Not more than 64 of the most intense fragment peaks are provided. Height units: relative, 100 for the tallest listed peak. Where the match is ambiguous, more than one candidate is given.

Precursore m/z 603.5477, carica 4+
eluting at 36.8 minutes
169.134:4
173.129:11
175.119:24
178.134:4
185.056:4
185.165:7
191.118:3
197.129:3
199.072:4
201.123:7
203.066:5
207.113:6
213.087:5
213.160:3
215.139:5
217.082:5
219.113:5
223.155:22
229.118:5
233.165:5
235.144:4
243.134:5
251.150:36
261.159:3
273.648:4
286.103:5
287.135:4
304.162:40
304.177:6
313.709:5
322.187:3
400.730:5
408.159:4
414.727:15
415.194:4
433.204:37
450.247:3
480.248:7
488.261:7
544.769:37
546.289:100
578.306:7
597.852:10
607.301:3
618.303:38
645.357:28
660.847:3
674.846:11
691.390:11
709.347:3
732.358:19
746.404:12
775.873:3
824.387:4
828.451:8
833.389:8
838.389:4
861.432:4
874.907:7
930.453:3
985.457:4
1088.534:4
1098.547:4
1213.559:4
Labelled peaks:
ion	m/z
int TV-28	173.129
y1	175.119
int DS-18	185.056
int VI-28	185.165
int DT-18	199.072
int TV	201.123
int DS	203.066
int VI	213.160
int IE-28	215.139
int DT	217.082
a2	223.155
int LD	229.118
int FL-28	233.165
int IE	243.134
b2	251.150
int FL	261.159
y4^2+	273.648
y2-17	287.135
y2	304.162
b3-18	304.177
b3	322.187
int MEF	408.159
b7^2+	414.727
y3-18	415.194
y3	433.204
b4	450.247
b8^2+	480.248
b9^2+	544.769
y4	546.289
b5	578.306
b10^2+	618.303
y5	645.357
b11^2+	674.846
b6	691.390
b12^2+	732.358
y6	746.404
b13^2+	775.873
b14-18^2+	824.387
b7	828.451
b14^2+	833.389
y7	861.432
b15-18^2+	874.907
y8-18	930.453
b9	1088.534
Peptide matches:
  HLAQQLHMEFLDSDTVIEER 99%
PTMs: none
Molecular formula: C104H163N29O35S
Theoretical neutral mass: 2410.1587 Da
Bond coverage: 18 of 19
Protein: Shikimate kinase (aroK, B6EM43)
Protein positions: 23-42
Organism: Aliivibrio salmonicida
Neutral mass: 2410.162 Da

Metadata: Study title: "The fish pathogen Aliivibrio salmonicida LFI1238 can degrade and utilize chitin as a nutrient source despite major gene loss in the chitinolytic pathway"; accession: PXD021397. The sample analysed here came from Aliivibrio salmonicida LFI1238. The sample: strain: LFI1238; medium: minimal medium with 1% beta-chitin as sole carbon source; time: mid-exponential phase. Protein cleavage by trypsin. Fragmentation was carried out by HCD, with Q Exactive as the instrument.